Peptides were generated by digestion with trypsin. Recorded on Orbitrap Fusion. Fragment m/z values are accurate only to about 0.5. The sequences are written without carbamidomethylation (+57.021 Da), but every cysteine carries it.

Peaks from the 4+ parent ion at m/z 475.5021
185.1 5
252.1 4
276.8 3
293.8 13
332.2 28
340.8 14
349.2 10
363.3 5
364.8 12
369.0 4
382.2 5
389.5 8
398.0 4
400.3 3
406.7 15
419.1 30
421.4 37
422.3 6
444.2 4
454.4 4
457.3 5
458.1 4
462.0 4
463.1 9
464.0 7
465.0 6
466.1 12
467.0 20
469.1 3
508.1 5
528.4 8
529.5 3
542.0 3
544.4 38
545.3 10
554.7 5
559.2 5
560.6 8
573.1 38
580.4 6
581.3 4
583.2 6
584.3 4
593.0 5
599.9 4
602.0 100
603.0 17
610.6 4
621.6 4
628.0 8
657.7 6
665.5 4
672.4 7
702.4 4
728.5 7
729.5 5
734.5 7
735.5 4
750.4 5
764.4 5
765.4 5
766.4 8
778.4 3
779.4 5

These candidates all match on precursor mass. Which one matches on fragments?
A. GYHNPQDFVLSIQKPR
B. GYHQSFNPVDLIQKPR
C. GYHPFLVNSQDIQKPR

A; GYHNPQDFVLSIQKPR. b and y ion matches: 14 for A, 7 for B and 8 for C.

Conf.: 99%
Peak annotations: 400.3: y3, 528.4: y4, 728.5: y6, 364.8: y6 2+, 421.4: y7 2+, 544.4: y9 2+, 602.0: y10 2+, 560.6: y14 3+, 349.2: b6 2+, 406.7: b7 2+, 529.5: y4 iso1